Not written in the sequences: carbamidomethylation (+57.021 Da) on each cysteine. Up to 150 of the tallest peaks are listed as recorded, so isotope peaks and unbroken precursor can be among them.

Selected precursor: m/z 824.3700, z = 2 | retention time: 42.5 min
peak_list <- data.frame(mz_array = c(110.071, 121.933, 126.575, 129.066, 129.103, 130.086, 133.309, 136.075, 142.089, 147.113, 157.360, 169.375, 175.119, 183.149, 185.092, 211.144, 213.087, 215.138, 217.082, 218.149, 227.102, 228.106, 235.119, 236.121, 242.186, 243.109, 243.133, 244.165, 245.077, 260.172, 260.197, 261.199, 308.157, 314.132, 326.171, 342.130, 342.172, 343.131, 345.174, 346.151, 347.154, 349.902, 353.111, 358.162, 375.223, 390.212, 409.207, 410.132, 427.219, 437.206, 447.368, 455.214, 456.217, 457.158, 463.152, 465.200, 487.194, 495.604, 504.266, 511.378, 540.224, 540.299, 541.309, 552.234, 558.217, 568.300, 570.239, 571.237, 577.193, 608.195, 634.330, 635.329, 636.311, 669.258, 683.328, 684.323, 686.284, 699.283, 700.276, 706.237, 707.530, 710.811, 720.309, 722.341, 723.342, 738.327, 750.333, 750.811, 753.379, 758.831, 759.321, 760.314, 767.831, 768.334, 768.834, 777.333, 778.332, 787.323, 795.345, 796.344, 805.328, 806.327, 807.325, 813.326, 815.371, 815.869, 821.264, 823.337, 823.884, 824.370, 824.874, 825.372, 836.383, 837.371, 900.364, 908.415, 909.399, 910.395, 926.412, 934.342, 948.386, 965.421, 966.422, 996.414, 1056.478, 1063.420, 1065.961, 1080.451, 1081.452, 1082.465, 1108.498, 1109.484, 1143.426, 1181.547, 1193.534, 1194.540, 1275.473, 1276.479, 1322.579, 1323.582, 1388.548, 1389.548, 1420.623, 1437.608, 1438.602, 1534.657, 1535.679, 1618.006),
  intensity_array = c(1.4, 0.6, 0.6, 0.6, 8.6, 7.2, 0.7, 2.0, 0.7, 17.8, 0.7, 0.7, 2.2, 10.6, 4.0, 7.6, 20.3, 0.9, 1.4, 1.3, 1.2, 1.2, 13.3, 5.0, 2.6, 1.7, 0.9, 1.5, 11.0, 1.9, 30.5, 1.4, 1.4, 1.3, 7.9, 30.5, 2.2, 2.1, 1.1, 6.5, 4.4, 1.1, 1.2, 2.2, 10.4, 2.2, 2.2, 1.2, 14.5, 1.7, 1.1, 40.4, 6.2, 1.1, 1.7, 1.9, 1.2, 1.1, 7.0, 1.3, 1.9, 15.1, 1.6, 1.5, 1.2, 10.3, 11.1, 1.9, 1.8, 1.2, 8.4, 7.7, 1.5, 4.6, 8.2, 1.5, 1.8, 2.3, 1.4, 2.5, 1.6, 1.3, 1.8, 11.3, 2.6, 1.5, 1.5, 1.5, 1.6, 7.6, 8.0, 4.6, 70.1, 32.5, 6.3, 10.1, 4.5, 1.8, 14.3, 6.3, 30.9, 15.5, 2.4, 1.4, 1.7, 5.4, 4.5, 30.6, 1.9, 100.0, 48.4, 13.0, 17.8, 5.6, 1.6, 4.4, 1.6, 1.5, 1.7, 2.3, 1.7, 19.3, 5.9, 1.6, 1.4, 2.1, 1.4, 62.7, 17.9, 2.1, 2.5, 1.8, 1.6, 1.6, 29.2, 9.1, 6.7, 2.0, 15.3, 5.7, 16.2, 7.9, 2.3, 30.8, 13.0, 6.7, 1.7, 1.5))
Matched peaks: 129.103 (y1-H2O), 130.086 (y1-NH3), 147.113 (y1), 183.149 (a2), 185.092 (int PD-CO), 211.144 (b2), 213.087 (int PD), 215.138 (int EI-CO), 217.082 (int DE-CO), 242.186 (y2-H2O), 243.133 (int EI), 245.077 (int DE), 260.197 (y2), 261.199 (y2 iso1), 308.157 (b3-H2O), 326.171 (b3), 342.130 (int PDE), 343.131 (int PDE iso1), 358.162 (int DEI), 375.223 (y3), 427.219 (a4), 437.206 (b4-H2O), 455.214 (b4), 456.217 (b4 iso1), 463.152 (int SMED), 504.266 (y4), 540.299 (a5), 568.300 (b5), 570.239 (int PDEID), 571.237 (int PDEID iso1), 683.328 (b6), 699.283 (int PDEIDE), 722.341 (y6), 723.342 (y6 iso1), 758.831 (y13-H2O^2+), 759.321 (y13-NH3^2+), 767.831 (y13^2+), 768.334 (y13^2+ iso1), 768.834 (y13^2+ iso2), 815.371 (precursor-H2O^2+), 815.869 (precursor-NH3^2+), 824.370 (precursor^2+), 824.874 (precursor^2+ iso1), 825.372 (precursor^2+ iso2), 836.383 (y7), 926.412 (b8), 965.421 (y8), 966.422 (y8 iso1), 996.414 (b9-NH3), 1063.420 (y9-NH3), 1080.451 (y9), 1081.452 (y9 iso1), 1193.534 (y10), 1194.540 (y10 iso1), 1322.579 (y11), 1323.582 (y11 iso1), 1388.548 (b12), 1389.548 (b12 iso1), 1437.608 (y12), 1438.602 (y12 iso1), 1534.657 (y13)
Candidate sequences:
1. LPDEIDENSMEDIK, probable
PTMs: none
Share of listed intensity explained: 75%
Protein's organism: Homo sapiens
Residues the ladder does not order: S9-M10

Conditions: Sample from Homo sapiens. Fragmentation used: HCD.